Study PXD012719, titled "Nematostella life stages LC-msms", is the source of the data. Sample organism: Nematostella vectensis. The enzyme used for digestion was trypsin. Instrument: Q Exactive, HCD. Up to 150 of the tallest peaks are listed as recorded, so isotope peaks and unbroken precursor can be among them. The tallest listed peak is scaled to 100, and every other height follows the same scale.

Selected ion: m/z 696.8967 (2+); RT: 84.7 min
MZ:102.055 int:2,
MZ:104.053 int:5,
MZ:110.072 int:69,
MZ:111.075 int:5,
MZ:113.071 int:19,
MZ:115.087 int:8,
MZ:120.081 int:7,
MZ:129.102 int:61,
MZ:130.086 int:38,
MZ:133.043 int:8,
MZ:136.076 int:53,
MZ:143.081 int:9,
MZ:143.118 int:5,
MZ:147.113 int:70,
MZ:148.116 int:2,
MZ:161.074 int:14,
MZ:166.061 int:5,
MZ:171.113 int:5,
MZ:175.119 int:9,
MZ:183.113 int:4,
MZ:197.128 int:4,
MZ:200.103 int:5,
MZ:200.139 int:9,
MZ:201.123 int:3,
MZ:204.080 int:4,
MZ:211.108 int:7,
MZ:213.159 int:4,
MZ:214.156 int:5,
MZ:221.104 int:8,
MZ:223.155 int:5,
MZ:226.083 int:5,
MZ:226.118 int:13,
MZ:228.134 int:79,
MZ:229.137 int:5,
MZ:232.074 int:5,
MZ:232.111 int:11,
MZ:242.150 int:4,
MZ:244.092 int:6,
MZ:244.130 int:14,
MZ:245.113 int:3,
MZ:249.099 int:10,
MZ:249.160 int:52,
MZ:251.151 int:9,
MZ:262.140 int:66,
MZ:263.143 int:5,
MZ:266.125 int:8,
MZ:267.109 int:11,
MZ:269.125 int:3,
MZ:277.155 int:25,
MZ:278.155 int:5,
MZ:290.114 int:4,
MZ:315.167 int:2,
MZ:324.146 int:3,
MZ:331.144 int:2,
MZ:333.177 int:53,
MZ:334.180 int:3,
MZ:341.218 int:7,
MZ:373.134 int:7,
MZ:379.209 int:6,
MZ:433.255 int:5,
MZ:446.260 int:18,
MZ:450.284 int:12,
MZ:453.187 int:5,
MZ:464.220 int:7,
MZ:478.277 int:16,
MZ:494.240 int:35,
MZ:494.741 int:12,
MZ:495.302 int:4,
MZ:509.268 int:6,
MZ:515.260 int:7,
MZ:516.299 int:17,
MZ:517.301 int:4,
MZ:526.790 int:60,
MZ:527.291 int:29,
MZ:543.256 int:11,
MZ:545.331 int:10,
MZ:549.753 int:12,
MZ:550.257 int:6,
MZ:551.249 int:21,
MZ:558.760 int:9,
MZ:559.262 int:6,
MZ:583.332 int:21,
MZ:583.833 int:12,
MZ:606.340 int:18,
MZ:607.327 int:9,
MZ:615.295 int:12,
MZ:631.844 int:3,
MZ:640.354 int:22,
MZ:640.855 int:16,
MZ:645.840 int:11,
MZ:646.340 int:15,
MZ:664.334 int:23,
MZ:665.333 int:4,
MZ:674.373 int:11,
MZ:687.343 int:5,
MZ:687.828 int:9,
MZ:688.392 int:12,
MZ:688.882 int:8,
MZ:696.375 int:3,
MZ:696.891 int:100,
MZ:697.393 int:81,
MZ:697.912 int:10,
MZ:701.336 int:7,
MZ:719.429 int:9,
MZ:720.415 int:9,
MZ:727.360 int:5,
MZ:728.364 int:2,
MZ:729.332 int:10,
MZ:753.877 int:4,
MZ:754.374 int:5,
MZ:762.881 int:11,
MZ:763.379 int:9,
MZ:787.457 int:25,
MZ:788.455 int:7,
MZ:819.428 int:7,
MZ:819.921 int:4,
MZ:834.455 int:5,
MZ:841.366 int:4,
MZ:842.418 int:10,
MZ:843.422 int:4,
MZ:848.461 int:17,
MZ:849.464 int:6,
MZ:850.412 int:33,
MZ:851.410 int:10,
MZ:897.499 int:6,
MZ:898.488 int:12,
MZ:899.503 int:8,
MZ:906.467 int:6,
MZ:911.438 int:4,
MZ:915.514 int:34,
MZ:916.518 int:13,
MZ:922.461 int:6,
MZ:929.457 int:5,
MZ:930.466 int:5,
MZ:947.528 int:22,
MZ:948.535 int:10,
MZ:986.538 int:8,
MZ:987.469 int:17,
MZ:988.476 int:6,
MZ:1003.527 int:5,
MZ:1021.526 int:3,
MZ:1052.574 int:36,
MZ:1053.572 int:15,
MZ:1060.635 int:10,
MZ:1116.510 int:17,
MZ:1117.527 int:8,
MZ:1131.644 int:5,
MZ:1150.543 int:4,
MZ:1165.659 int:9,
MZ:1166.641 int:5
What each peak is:
mz,ion
147.113,y1
262.140,y2
333.177,y3
446.260,y4
545.331,y5
674.373,y6
787.457,y7
915.514,y8
1052.574,y9
526.790,y9(2+)
1165.659,y10
583.332,y10(2+)
640.354,y11(2+)
228.134,b2
341.218,b3
478.277,b4
606.340,b5
848.461,b7
947.528,b8
1131.644,b10
129.102,y1-H2O
130.086,y1-NH3
244.130,y2-H2O
245.113,y2-NH3
315.167,y3-H2O
897.499,y8-H2O
898.488,y8-NH3
631.844,y11-NH3(2+)
211.108,b2-NH3
200.139,a2
450.284,a4
696.891,prec(2+)
213.159,VL internal
214.156,QL-CO internal
223.155,IH-CO internal
242.150,QL internal
251.151,IH internal
266.125,HQ internal
379.209,IHQ internal
102.055,imm(E)
110.072,imm(H)
111.075,imm(H) isotope
148.116,y1 isotope
229.137,b2 isotope
263.143,y2 isotope
334.180,y3 isotope
527.291,y9(2+) isotope
583.833,y10(2+) isotope
640.855,y11(2+) isotope
697.393,prec(2+) isotope
788.455,y7 isotope
849.464,b7 isotope
916.518,y8 isotope
948.535,b8 isotope
1053.572,y9 isotope
Putative peptide: INIHQLEVLADK
Probability correct: 99%
Precursor mass error: +1.1 ppm | Matched intensity: 57% | Cleavages seen: 11 of 11 | Neutral mass: 1391.779 Da | Peptide ends: one end was not made by the enzyme | Order taken from the database: none